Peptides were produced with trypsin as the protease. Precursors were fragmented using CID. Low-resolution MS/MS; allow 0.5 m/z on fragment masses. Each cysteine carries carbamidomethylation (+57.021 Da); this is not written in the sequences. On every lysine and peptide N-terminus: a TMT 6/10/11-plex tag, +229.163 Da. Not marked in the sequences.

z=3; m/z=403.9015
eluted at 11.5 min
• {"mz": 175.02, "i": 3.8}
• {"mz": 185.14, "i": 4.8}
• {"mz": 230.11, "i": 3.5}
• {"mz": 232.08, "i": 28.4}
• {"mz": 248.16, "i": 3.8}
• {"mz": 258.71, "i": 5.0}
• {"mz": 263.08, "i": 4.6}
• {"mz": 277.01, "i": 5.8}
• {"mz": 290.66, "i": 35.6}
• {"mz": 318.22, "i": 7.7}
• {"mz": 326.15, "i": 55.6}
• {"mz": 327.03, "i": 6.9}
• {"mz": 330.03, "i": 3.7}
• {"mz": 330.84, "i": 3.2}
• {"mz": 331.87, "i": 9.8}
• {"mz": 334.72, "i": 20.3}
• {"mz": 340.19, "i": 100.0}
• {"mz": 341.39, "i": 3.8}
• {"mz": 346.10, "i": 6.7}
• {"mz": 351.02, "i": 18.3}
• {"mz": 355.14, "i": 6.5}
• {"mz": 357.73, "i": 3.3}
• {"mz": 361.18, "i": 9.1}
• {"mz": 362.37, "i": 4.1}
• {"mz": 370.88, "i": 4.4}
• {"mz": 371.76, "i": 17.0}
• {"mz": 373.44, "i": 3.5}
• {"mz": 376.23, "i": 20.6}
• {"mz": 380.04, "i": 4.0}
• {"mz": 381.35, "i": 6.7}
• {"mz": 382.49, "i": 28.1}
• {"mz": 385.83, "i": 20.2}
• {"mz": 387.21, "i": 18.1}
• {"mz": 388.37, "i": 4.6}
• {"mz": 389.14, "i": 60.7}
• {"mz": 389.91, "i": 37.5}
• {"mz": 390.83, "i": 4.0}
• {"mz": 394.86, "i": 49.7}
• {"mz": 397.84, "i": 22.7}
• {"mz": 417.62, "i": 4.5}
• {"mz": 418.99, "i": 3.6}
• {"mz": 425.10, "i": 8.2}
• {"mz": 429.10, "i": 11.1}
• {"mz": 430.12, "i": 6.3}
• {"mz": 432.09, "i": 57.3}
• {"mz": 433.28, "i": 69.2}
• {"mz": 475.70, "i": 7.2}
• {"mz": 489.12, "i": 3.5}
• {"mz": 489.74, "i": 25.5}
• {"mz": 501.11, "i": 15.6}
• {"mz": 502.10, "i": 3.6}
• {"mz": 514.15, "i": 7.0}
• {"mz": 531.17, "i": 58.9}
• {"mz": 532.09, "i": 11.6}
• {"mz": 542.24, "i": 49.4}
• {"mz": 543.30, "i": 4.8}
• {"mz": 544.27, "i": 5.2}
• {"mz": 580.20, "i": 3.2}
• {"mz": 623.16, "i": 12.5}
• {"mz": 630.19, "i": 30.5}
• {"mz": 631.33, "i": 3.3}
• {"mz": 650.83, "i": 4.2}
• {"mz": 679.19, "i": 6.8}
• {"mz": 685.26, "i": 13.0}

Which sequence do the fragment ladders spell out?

The uncharged mass of the precursor at m/z 403.9015 (3+) is 1208.683 Da.

From a start of water plus a proton (19.018), the y ions read from the C-terminal end:
y1 175.02: +156.00 = R
y2 232.08: +57.06 = G
y3 361.18: +129.10 = E
y4 432.09: +70.91 = A
y5 531.17: +99.08 = V
Taking the last y ion from MH+ leaves 678.52 = a stretch that the mass alone does not identify

The b series is read from the N-terminus and starts from a proton (1.007):
b2 429.10: +428.09 = maybe A + Q, after taking off the terminal +229.16; order not shown
b3 542.24: +113.14 = L/I
b4 679.19: +136.95 = H

The steps fix (428.09 Da)LHVAEGR, where a mass stands for residues that they leave open. Mass does not tell L from I, so L stands for either.

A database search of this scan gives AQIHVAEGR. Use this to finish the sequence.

Gap 428.09 -> (+229.16)-AQ (428.259)
The peptide's calculated mass is 1208.683 Da.

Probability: 99%
Assigned peaks:
  175.02 y1
  232.08 y2
  334.72 y6^2
  340.19 b4^2
  361.18 y3
  397.84 prec-H2O^3
  425.10 b6^2
  429.10 b2
  432.09 y4
  489.74 b7^2
  531.17 y5
  532.09 y5 13C
  542.24 b3
  543.30 b3 13C
  679.19 b4